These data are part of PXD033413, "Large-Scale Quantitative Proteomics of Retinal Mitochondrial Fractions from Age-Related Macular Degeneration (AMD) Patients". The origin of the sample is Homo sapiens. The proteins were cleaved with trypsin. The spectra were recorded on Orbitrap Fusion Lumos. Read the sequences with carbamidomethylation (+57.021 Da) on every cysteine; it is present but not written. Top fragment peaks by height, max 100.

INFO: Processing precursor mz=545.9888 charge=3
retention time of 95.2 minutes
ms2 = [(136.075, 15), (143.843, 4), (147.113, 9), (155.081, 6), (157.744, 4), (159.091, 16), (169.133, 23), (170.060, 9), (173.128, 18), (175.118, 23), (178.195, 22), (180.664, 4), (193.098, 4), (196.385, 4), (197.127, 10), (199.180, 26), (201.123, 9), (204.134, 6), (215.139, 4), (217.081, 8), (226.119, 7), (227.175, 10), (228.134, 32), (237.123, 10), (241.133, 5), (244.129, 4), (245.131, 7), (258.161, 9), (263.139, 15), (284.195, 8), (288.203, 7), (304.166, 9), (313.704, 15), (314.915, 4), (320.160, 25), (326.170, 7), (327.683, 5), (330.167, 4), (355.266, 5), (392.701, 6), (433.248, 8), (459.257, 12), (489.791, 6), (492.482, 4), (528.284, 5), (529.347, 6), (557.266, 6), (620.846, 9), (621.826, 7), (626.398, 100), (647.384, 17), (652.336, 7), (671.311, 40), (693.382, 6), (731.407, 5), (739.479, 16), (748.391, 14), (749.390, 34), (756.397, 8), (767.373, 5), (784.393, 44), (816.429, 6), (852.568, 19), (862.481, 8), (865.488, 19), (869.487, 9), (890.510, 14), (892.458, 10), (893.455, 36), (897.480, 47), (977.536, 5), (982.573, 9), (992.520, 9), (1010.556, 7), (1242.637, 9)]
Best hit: SRPTDNILIPQLIR
How sure: firm
Other candidates: none found
Mods: none | Theoretical neutral mass: 1634.9468 Da | Precursor mass error: -1.4 ppm | Matched intensity: 37% | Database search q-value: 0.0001 | From protein: Translocation protein SEC63 homolog (SEC63, Q9UGP8) | Taxon: Homo sapiens | Precursor neutral mass: 1634.945 Da | Specificity: one end was not made by the enzyme | Stretches of unproven order: S1-D5, Q11-L12
Annotation: 175.12 = y(1) | 288.20 = y(2) | 313.70 = y(5)²⁺ | 392.70 = b(7)²⁺ | 529.35 = y(4) | 557.27 = b(5) | 626.40 = y(5) | 671.31 = b(6) | 739.48 = y(6) | 756.40 = a(7) | 767.37 = b(7)-NH3 | 784.39 = b(7) | 852.57 = y(7) | 869.49 = a(8) | 897.48 = b(8) | 982.57 = a(9) | 1010.56 = b(9)